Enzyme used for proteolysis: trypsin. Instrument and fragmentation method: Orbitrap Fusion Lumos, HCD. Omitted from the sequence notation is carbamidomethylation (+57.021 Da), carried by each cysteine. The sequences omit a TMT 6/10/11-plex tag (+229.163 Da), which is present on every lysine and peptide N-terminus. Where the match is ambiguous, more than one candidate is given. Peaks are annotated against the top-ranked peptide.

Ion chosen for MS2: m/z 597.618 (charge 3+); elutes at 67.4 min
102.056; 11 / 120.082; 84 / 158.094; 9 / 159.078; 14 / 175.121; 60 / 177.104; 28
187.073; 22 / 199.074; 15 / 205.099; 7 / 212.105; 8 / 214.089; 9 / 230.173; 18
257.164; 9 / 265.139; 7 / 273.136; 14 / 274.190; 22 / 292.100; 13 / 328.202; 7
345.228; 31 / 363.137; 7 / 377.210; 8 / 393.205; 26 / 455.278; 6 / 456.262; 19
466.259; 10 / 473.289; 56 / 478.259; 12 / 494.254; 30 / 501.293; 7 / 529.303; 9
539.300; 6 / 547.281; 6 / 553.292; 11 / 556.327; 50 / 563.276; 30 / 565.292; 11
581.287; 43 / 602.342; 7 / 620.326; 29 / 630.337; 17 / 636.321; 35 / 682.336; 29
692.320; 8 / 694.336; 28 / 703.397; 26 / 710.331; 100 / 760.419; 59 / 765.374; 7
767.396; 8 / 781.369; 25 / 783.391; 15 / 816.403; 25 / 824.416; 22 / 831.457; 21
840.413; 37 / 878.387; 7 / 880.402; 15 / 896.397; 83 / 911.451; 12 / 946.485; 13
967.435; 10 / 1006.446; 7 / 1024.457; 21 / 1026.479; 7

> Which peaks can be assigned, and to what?
y1 175.121, y2 274.190, y3 345.228, y4 473.289, y5 620.326, y6 767.396, y7 824.416, b1 393.205, b2 494.254, b3 581.287, b4 710.331, b5 781.369, b6 896.397, b7 967.435, b8 1024.457, y1-NH3 158.094, y2-NH3 257.164, y3-NH3 328.202, y4-H2O 455.278, y4-NH3 456.262, y5-CH4SO 556.327, y6-CH4SO 703.397, y7-CH4SO 760.419, y8-CH4SO 831.457, y9-CH4SO 946.485, b3-H2O 563.276, b4-H2O 692.320, b6-H2O 878.387, b8-H2O 1006.446, a2 466.259, a3 553.292, a4 682.336, internal AD-CO 159.078, internal GF-CO 177.104, internal AD 187.073, internal GF 205.099, immonium E 102.056, immonium F 120.082, cleaved tag 230.173

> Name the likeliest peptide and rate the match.
M[Dioxidation]TSEADAGFM[Oxidation]QAVR
Estimated confidence: good

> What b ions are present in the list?
b1, b2, b3, b4, b5, b6, b7 and b8.

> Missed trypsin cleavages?
No.